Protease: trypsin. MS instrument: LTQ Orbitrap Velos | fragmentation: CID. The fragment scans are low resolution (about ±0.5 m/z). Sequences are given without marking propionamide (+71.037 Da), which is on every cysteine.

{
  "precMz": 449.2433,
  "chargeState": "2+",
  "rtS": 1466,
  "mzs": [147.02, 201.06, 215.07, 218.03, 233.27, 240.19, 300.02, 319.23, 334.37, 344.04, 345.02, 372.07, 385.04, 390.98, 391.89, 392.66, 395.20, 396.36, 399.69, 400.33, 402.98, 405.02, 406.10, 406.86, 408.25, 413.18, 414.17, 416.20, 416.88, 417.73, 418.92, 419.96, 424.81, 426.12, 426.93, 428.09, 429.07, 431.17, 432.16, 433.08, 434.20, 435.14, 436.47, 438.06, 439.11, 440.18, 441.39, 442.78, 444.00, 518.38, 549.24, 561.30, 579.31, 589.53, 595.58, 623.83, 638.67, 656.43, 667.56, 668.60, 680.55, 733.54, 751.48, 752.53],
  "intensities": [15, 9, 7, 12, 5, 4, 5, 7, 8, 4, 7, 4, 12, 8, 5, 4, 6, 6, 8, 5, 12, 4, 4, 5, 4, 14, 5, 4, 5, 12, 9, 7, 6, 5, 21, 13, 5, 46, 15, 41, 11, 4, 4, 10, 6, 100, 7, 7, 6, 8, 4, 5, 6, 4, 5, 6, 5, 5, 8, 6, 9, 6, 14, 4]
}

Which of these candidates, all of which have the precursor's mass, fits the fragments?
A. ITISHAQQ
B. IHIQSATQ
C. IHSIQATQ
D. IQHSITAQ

D

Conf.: 99%
Assignments:
440.18 precursor-H2O++
432.16 y4+
147.02 y1+
751.48 b7+
218.03 y2+
201.06 y2-NH3+
319.23 y3+
579.31 b5+
561.30 b5-H2O+
752.53 b7+ 13C